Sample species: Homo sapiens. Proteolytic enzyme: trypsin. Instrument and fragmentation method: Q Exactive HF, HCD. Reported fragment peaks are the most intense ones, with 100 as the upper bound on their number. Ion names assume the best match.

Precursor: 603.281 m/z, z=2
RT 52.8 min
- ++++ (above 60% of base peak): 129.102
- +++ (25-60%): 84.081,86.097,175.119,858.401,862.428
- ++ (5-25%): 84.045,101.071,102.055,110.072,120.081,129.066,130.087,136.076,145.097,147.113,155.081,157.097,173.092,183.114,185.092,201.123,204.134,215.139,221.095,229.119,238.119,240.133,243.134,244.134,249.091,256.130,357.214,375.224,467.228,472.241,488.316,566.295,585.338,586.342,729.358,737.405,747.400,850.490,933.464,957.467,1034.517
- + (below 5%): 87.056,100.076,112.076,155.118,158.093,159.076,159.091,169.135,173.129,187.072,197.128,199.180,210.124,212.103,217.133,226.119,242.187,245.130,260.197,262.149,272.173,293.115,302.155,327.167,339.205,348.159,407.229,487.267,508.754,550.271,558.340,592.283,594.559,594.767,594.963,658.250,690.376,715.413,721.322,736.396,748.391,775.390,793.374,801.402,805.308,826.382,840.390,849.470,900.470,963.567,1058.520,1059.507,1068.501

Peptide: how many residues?
The peptide has 9 residues.

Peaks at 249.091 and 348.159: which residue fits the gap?
Taking the difference yields 99.068, in agreement with valine (V), residue mass 99.068.

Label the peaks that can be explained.
175.119	y1 +R
467.228	y3 +YE
566.295	y4 +V
729.358	y5 +Y
858.401	y6 +E
957.467	y7 +V
1058.520	y8 +T
249.091	b2 +M(ox)T
348.159	b3 +V
158.093	y1-NH3
840.390	y6-H2O
185.092	b2-CH4SO
721.322	b6-H2O
221.095	a2
594.767	prec-NH3++
84.045	imm. E-H2O
102.055	imm. E
136.076	imm. Y

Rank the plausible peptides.
M(ox)TVEYVYER, 99%

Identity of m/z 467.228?
m/z 467.228 is due to y3, that is, the last 3 residues (YER), charge 1+.

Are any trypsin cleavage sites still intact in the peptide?
None were missed.

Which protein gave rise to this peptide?
NF-kappa-B-repressing factor (NKRF, O15226), residues 464 to 472.

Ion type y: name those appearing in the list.
y1, y3, y4, y5, y6, y7 and y8.